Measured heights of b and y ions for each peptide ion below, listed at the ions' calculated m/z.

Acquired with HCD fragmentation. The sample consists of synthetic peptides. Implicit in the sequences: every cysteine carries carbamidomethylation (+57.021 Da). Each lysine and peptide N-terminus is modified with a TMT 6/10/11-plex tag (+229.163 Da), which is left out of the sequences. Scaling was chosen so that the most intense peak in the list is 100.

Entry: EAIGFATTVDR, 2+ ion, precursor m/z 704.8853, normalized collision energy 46
175.119 (100) "y1+"
290.146 (9) "y2+"
296.158 (2) "y5++"
359.213 (70) "b1+"
389.214 (7) "y3+"
430.250 (60) "b2+"
490.262 (7) "y4+"
543.334 (24) "b3+"
591.310 (4) "y5+"
600.355 (71) "b4+"
662.347 (4) "y6+"
747.424 (33) "b5+"
809.415 (2) "y7+"
818.461 (14) "b6+"
866.437 (6) "y8+"
919.509 (3) "b7+"
979.521 (2) "y9+"
1050.558 (4) "y10+"

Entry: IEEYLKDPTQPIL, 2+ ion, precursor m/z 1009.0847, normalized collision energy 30
245.186 (4) "y2+"
342.239 (20) "y3+"
343.254 (14) "b1+"
470.297 (2) "y4+"
472.297 (9) "b2+"
601.339 (8) "b3+"
617.876 (7) "b6++"
668.398 (10) "y6+"
675.389 (100) "b7++"
723.916 (3) "b8++"
764.403 (6) "b4+"
774.440 (15) "b9++"
838.469 (78) "b10++"
877.487 (7) "b5+"
886.995 (7) "b11++"
943.537 (23) "b12++"
1140.683 (3) "y8+"
1234.745 (4) "b6+"
1253.767 (2) "y9+"
1349.772 (11) "b7+"
1547.872 (1) "b9+"
1675.931 (2) "b10+"

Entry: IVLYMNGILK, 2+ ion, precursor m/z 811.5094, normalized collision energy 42
343.254 (100) "b1+"
376.276 (59) "y1+"
442.323 (86) "b2+"
489.360 (36) "y2+"
555.407 (57) "b3+"
602.444 (7) "y3+"
659.465 (19) "y4+"
718.470 (26) "b4+"
773.508 (13) "y5+"
849.511 (12) "b5+"
904.549 (10) "y6+"
963.553 (8) "b6+"
1020.575 (12) "b7+"
1067.612 (6) "y7+"
1133.659 (3) "b8+"
1180.696 (5) "y8+"

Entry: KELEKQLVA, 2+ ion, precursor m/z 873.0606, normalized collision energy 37
587.428 (16) "b1+"
658.431 (28) "b5++"
716.471 (18) "b2+"
722.461 (100) "b6++"
779.003 (96) "b7++"
787.524 (16) "y5+"
828.537 (61) "b8++"
829.555 (10) "b3+"
916.567 (6) "y6+"
958.597 (19) "b4+"
1029.651 (6) "y7+"
1158.693 (11) "y8+"

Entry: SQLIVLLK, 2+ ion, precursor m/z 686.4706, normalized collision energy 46
317.202 (47) "b1+"
376.276 (72) "y1+"
445.261 (100) "b2+"
489.360 (32) "y2+"
558.345 (93) "b3+"
602.444 (22) "y3+"
671.429 (70) "b4+"
701.512 (14) "y4+"
770.497 (32) "b5+"
814.596 (6) "y5+"
883.581 (8) "b6+"

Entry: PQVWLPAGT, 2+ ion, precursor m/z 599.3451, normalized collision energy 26
120.066 (2) "y1+"
177.087 (4) "y2+"
248.124 (1) "y3+"
345.177 (68) "y4+"
455.282 (2) "b2+"
458.261 (4) "y5+"
554.350 (12) "b3+"
740.429 (29) "b4+"
853.513 (100) "b5+"
1021.603 (7) "b7+"

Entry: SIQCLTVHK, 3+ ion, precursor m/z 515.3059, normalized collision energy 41
257.171 (70) "y2++"
306.705 (2) "y3++"
317.202 (19) "b1+"
376.276 (100) "y1+"
430.286 (55) "b2+"
513.335 (95) "y2+"
558.345 (95) "b3+"
612.403 (24) "y3+"
713.451 (22) "y4+"
718.376 (60) "b4+"
826.535 (4) "y5+"
831.460 (19) "b5+"
932.507 (17) "b6+"
986.565 (2) "y6+"

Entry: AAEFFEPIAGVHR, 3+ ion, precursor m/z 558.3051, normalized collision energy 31
175.119 (12) "y1+"
234.638 (1) "y4++"
270.156 (5) "y5++"
312.178 (5) "y2+"
326.698 (2) "y6++"
375.224 (66) "y7++"
411.246 (3) "y3+"
468.268 (33) "y4+"
501.287 (39) "b3+"
539.305 (78) "y5+"
648.355 (100) "b4+"
652.389 (20) "y6+"
749.442 (90) "y7+"
795.424 (38) "b5+"
878.484 (7) "y8+"
924.466 (47) "b6+"
1025.553 (1) "y9+"

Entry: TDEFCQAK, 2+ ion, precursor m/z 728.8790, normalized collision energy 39
331.218 (23) "b1+"
376.276 (74) "y1+"
446.245 (100) "b2+"
447.313 (45) "y2+"
575.287 (67) "b3+"
575.371 (15) "y3+"
722.356 (29) "b4+"
735.402 (28) "y4+"
882.471 (28) "y5+"
1010.445 (30) "b6+"
1011.513 (34) "y6+"
1081.482 (15) "b7+"
1126.540 (15) "y7+"

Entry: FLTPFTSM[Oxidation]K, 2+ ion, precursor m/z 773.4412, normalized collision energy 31
376.276 (13) "y1+"
377.239 (46) "b1+"
478.260 (6) "y6++"
490.323 (55) "b2+"
523.311 (3) "y2+"
528.784 (2) "y7++"
591.370 (100) "b3+"
610.343 (5) "y3+"
711.391 (6) "y4+"
835.492 (8) "b5+"
858.459 (2) "y5+"
936.539 (8) "b6+"
955.512 (54) "y6+"
1023.571 (5) "b7+"
1056.560 (18) "y7+"
1169.644 (14) "y8+"
1170.607 (5) "b8+"

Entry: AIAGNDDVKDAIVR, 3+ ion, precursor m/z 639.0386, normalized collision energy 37
175.119 (69) "y1+"
274.187 (7) "y2+"
301.207 (48) "b1+"
414.291 (38) "b2+"
458.309 (100) "y4+"
465.800 (3) "y6++"
485.328 (24) "b3+"
515.335 (86) "y7++"
542.350 (14) "b4+"
572.848 (52) "y8++"
573.336 (31) "y5+"
630.361 (3) "y9++"
656.393 (7) "b5+"
671.890 (10) "b9++"
687.383 (10) "y10++"
715.894 (14) "y11++"
729.404 (97) "b10++"
751.412 (31) "y12++"
764.922 (52) "b11++"
771.420 (28) "b6+"
807.954 (31) "y13++"
821.464 (28) "b12++"
870.998 (31) "b13++"
886.447 (45) "b7+"
930.593 (3) "y6+"
985.515 (7) "b8+"
1029.662 (3) "y7+"
1430.780 (3) "y11+"
1501.817 (3) "y12+"

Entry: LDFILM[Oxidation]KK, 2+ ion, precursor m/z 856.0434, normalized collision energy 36
343.254 (31) "b1+"
376.276 (29) "y1+"
458.281 (100) "b2+"
497.330 (2) "y4++"
605.350 (42) "b3+"
627.406 (19) "y6++"
668.409 (4) "b7++"
684.920 (5) "y7++"
718.434 (49) "b4+"
733.534 (24) "y2+"
831.518 (29) "b5+"
880.569 (8) "y3+"
978.553 (3) "b6+"
993.653 (11) "y4+"
1106.737 (3) "y5+"
1253.806 (14) "y6+"
1335.811 (6) "b7+"
1368.833 (8) "y7+"

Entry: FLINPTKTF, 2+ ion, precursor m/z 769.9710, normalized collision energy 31
377.239 (61) "b1+"
490.323 (86) "b2+"
603.407 (65) "b3+"
624.392 (9) "y3+"
636.908 (31) "b7++"
687.431 (28) "b8++"
717.450 (74) "b4+"
725.440 (8) "y4+"
822.492 (100) "y5+"
936.535 (92) "y6+"
1049.619 (51) "y7+"
1162.703 (35) "y8+"

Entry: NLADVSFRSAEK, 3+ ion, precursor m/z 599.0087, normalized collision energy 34
344.213 (10) "b1+"
376.276 (15) "y1+"
410.248 (2) "y5++"
457.297 (5) "b2+"
483.782 (1) "y6++"
505.318 (8) "y2+"
527.298 (3) "y7++"
528.334 (5) "b3+"
566.819 (9) "b8++"
576.355 (9) "y3+"
576.832 (100) "y8++"
610.335 (2) "b9++"
634.346 (3) "y9++"
643.361 (54) "b4+"
645.854 (1) "b10++"
663.387 (19) "y4+"
669.864 (6) "y10++"
710.375 (4) "b11++"
726.406 (6) "y11++"
742.430 (6) "b5+"
829.462 (6) "b6+"